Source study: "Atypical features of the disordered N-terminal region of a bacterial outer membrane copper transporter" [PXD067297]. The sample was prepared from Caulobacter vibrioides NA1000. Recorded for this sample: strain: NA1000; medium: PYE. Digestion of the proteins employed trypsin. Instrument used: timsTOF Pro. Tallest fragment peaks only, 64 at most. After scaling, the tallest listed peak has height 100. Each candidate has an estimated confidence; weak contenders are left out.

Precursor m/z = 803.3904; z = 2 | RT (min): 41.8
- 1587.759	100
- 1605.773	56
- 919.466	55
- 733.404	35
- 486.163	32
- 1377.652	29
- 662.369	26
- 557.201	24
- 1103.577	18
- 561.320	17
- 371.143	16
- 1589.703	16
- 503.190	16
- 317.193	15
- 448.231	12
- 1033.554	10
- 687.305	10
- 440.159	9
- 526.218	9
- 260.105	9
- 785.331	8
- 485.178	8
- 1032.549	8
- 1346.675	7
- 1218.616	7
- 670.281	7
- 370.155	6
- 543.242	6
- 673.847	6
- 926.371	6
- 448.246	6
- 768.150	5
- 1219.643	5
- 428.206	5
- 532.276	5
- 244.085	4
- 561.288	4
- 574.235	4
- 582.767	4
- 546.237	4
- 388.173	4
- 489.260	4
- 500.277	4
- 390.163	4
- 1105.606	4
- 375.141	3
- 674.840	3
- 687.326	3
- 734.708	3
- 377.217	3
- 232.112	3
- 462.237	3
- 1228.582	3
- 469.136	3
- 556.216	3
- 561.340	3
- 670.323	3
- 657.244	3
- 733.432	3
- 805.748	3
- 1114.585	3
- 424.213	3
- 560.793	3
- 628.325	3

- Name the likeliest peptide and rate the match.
  - QMQDALDAATLMAAR: 0.99

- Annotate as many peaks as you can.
  a(2) (232.112) | b(2) (260.105) | y(3) (317.193) | b(3)-H2O (370.155) | b(3)-NH3 (371.143) | y(4) (448.231) | b(4)-H2O (485.178) | b(4)-NH3 (486.163) | b(4) (503.190) | a(5) (546.237) | b(5)-H2O (556.216) | b(5)-NH3 (557.201) | y(5) (561.320) | b(5) (574.235) | y(6) (662.369) | b(6)-NH3 (670.281) | y(13)^2 (673.847) | b(6) (687.305) | y(7) (733.404) | y(9) (919.466) | y(10) (1032.549) | y(10) iso1 (1033.554) | y(11) (1103.577) | y(12) (1218.616) | y(13) (1346.675) | prec (1605.773)

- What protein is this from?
  TadG-family protein (CCNA_02820, A0A0H3CD67), residues 60 to 74; it is shared, with other genes numbering 1.

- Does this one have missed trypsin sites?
  No, none.

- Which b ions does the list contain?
  b2, b4, b5 and b6.

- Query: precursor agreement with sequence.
  The error is +0.7 ppm relative to the theoretical m/z of 803.3898.